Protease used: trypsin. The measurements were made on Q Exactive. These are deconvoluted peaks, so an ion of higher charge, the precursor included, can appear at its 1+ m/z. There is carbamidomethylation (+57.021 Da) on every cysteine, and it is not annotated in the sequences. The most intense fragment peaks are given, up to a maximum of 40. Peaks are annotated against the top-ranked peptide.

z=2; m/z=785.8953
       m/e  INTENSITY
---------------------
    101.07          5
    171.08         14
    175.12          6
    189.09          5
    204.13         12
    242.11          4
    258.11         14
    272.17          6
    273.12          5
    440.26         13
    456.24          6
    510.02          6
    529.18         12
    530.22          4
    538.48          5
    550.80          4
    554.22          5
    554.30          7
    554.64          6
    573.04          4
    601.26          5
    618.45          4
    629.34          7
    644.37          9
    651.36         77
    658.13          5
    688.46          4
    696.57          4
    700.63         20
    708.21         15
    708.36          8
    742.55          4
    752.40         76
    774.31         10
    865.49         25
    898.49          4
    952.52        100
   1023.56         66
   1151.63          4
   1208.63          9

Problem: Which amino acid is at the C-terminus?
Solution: Residue: arginine (R).

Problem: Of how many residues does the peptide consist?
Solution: 16 residues in total.

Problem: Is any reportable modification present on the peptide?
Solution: No modification to report.

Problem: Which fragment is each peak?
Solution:
952.52,y9
651.36,y6
752.40,y7
1023.56,y10
865.49,y8
258.11,b3-H2O
171.08,b2-H2O
440.26,y4
1208.63,y12
272.17,y2
175.12,y1
101.07,Imm-Q
189.09,b2
273.12,internal SGQ
601.26,b7-H2O
1151.63,y11
530.22,b6-H2O

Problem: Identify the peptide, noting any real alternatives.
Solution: TSSSGQASITPNPAPR
Match confidence: almost certain, 99%
Runners-up: none close

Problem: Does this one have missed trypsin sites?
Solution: There are none.